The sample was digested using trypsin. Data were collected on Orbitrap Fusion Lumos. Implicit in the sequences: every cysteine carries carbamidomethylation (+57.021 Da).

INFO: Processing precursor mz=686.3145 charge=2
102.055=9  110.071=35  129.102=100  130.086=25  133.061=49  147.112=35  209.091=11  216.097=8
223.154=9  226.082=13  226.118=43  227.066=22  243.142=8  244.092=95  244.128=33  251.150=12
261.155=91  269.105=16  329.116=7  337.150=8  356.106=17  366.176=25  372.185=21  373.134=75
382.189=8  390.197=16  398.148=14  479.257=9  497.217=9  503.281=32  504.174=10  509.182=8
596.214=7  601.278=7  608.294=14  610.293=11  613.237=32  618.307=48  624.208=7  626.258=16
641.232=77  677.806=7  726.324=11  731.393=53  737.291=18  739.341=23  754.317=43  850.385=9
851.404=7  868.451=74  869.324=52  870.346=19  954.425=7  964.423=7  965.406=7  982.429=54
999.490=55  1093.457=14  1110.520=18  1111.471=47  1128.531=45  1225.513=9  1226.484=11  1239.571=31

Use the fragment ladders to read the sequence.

The uncharged mass of the precursor at m/z 686.3145 (2+) is 1370.614 Da.

y ions read from the C-terminal end; the starting point is water plus a proton (19.018):
y1 147.112: +128.094 = K
y2 261.155: +114.043 = N
y3 390.197: +129.042 = E
y4 503.281: +113.084 = L/I
y5 618.307: +115.026 = D
y6 731.393: +113.086 = L/I
y7 868.451: +137.058 = H
y8 999.490: +131.039 = M
y9 1128.531: +129.041 = E
Remaining mass between the last y ion and MH+: 243.09 = a gap consistent with D + Q, or E + N, or G + W

In the b series, reading runs from the N-terminus and begins at a proton (1.007):
b2 244.092: +243.085 = a gap consistent with D + Q, or E + N, or G + W
b3 373.134: +129.042 = E
b4 504.174: +131.040 = M
b5 641.232: +137.058 = H
b6 754.317: +113.085 = L/I
b8 982.429: +228.112 = a gap consistent with D + L/I, or E + V, or M + P
b9 1111.471: +129.042 = E
b10 1225.513: +114.042 = N
Remaining mass between the last b ion and MH+ - H2O: 128.10 = K

Partial sequence: <243.085>EMHLDLENK. Read L as L or I.

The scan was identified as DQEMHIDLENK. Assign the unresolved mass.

DQ accounts for the 243.085 gap (calc. 243.086).
Peptide mass: 1370.614 Da (calculated).

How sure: firm
Explained peaks:
imm(E) 102.055
imm(H) 110.071
y1-H2O 129.102
y1-NH3 130.086
y1 147.112
a2 216.097
int(HI-CO) 223.154
b2-H2O 226.082
b2-NH3 227.066
b2 244.092
y2-NH3 244.128
int(HI) 251.150
y2 261.155
int(MH) 269.105
b3-NH3 356.106
int(HID) 366.176
y3-H2O 372.185
b3 373.134
int(MHI) 382.189
y3 390.197
int(EMH) 398.148
int(HIDL) 479.257
int(MHID) 497.217
y4 503.281
b4 504.174
y5-NH3 601.278
a5 613.237
y5 618.307
b5-NH3 624.208
b5 641.232
a6 726.324
y6 731.393
b6-NH3 737.291
b6 754.317
y7 868.451
b8-H2O 964.423
b8-NH3 965.406
b8 982.429
y8 999.490
b9-H2O 1093.457
y9-H2O 1110.520
b9 1111.471
y9 1128.531
b10 1225.513
y10-NH3 1239.571